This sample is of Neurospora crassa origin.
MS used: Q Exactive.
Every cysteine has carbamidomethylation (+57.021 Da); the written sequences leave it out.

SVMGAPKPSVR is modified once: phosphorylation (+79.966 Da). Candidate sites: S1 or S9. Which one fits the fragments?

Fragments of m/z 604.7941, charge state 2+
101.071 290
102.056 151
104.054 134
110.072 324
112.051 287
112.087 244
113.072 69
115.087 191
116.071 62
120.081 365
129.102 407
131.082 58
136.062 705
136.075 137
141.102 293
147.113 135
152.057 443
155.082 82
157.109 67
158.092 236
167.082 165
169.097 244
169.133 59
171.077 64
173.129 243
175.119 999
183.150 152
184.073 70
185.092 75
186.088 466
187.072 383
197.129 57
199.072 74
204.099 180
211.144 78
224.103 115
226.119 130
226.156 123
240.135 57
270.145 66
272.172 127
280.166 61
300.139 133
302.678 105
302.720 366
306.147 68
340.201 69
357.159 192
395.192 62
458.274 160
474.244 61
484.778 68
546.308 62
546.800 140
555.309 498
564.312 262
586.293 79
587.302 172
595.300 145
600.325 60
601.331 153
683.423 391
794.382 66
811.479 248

It is on S1, making the peptide S(ph)VMGAPKPSVR. Checked against y4 at 458.274, y6 at 683.423 and y8 at 811.479: S1 fits, no fit for S9.

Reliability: 99%
Ions assigned: 104.054 is immonium M, 112.087 is immonium R-NH3, 157.109 is y1-H2O, 158.092 is y1-NH3, 169.097 is b2-H3PO4, 175.119 is y1, 226.119 is internal GAP, 300.139 is b3-H3PO4, 357.159 is b4-H3PO4, 458.274 is y4, 683.423 is y6, 811.479 is y8